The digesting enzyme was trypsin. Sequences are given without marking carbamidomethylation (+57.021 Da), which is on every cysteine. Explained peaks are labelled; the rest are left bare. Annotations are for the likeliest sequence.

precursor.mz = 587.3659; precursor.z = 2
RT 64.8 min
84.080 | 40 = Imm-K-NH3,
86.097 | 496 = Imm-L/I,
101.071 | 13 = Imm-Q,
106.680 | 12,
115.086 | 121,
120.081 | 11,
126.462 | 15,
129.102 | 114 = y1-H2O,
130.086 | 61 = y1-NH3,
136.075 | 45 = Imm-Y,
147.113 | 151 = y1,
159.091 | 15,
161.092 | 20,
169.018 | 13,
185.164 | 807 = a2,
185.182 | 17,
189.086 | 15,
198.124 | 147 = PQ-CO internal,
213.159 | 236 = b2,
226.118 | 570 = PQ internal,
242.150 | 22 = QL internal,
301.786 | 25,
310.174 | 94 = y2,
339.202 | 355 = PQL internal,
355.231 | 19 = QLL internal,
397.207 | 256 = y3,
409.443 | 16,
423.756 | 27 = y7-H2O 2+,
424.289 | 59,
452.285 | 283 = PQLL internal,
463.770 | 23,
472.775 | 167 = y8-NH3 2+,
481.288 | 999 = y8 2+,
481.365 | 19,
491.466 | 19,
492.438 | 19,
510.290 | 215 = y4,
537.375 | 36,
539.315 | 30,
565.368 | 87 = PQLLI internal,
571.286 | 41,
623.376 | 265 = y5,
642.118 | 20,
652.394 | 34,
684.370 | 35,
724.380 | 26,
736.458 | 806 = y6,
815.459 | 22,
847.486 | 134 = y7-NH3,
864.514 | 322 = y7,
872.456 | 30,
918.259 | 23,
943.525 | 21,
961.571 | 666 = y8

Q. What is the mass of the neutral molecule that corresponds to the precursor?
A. 1172.717 Da, the result of (m/z minus 1.00728) times 2.

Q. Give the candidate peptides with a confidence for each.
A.
* LVPQLLISYK	99%

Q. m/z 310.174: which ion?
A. It is y2 at m/z 310.174: the last 2 residues (YK), charge 1+.

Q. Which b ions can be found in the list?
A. b2.